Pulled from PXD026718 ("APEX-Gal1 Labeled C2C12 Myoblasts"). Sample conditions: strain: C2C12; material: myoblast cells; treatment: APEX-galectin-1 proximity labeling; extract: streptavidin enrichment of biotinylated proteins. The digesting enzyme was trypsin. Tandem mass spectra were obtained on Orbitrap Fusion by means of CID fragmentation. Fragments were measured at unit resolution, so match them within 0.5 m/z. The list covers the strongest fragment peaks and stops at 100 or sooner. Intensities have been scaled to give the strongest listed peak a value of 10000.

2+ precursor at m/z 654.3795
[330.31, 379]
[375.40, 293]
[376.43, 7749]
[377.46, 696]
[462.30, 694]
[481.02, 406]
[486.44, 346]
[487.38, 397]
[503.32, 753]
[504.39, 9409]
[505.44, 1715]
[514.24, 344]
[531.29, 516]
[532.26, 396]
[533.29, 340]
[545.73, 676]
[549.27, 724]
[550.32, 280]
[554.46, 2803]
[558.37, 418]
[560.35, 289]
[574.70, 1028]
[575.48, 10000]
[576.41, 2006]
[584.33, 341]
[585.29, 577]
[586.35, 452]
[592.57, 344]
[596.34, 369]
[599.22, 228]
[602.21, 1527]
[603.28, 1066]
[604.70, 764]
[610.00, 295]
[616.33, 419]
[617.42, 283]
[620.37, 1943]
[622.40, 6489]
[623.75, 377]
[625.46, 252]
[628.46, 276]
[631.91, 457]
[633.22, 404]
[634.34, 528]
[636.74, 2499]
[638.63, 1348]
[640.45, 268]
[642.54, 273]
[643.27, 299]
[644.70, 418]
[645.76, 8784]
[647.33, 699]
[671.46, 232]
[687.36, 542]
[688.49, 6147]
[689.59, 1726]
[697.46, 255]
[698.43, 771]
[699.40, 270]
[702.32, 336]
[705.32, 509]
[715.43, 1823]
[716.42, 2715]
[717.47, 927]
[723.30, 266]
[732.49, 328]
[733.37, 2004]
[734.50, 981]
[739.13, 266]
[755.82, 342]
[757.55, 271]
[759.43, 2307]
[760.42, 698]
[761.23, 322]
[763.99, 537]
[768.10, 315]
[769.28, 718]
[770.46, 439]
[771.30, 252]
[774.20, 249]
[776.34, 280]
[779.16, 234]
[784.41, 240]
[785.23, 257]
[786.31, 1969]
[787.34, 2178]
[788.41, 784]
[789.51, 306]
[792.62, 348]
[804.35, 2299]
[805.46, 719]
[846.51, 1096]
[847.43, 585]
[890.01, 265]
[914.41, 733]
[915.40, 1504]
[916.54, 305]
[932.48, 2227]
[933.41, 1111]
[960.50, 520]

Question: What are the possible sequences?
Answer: VTFNSALAQK[TMT6plex]
ID confidence: 99%

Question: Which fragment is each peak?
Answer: [(376.43, "y1"), (377.46, "y1 iso1"), (462.30, "b4"), (504.39, "y2"), (505.44, "y2 iso1"), (531.29, "b5-H2O"), (549.27, "b5"), (550.32, "b5 iso1"), (554.46, "y8++"), (558.37, "y3-NH3"), (575.48, "y3"), (576.41, "y3 iso1"), (602.21, "b6-H2O"), (620.37, "b6"), (645.76, "prec-H2O++"), (671.46, "y4-NH3"), (688.49, "y4"), (689.59, "y4 iso1"), (715.43, "b7-H2O"), (716.42, "b7-NH3"), (717.47, "b7-NH3 iso1"), (733.37, "b7"), (734.50, "b7 iso1"), (759.43, "y5"), (760.42, "y5 iso1"), (787.34, "b8-NH3"), (788.41, "b8-NH3 iso1"), (804.35, "b8"), (805.46, "b8 iso1"), (846.51, "y6"), (847.43, "y6 iso1"), (915.40, "b9-NH3"), (916.54, "b9-NH3 iso1"), (932.48, "b9"), (933.41, "b9 iso1")]

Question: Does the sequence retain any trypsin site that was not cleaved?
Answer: Zero.

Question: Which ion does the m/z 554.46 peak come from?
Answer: Ion y8++ is the peak at m/z 554.46: the last 8 residues (FNSALAQK), charge 2+.

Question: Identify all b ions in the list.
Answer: b4, b5, b6, b7, b8 and b9.